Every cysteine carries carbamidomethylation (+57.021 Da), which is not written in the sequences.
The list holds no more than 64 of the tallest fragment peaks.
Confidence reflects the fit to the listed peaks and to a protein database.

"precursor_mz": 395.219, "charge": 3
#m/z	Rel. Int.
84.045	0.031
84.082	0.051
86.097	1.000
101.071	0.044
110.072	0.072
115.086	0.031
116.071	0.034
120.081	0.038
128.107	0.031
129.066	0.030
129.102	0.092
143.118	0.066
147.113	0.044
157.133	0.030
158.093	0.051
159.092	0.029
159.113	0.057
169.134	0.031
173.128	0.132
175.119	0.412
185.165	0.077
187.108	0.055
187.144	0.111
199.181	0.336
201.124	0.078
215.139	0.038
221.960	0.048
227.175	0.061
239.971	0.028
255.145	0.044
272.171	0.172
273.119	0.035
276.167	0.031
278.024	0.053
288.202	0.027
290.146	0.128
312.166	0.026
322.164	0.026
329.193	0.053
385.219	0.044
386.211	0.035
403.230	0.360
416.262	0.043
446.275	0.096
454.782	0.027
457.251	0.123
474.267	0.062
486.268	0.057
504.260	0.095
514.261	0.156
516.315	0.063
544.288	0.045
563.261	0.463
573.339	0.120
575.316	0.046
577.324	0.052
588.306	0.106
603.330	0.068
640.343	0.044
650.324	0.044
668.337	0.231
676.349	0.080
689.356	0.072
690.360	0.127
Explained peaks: 84.045 E-H2O immonium, 86.097 L/I immonium, 158.093 y1-NH3, 175.119 y1, 199.181 int LL-CO, 227.175 int LL, 273.119 y2-NH3, 290.146 y2, 385.219 b3, 403.230 y3, 486.268 a4, 514.261 b4, 516.315 y4, 573.339 y5, 640.343 a6, 650.324 b6-H2O, 668.337 b6
Ranking: {"IRDEPGLLDR": 0.99}
Modified residues: none
Molecular formula: C50H86N16O17
Share of listed intensity explained: 50%
Backbone bonds with an ion: 7 of 9
Protein: Phosphoglucosamine mutase (glmM, Q0RRN7)
Location: 155-164
Organism: Frankia alni
Precursor neutral mass: 1182.635 Da
Order taken from the database: I1-D3

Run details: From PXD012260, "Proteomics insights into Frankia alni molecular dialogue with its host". The specimen is from Frankia alni ACN14a. Proteins were cut into peptides with trypsin. The peptides were measured on Q Exactive.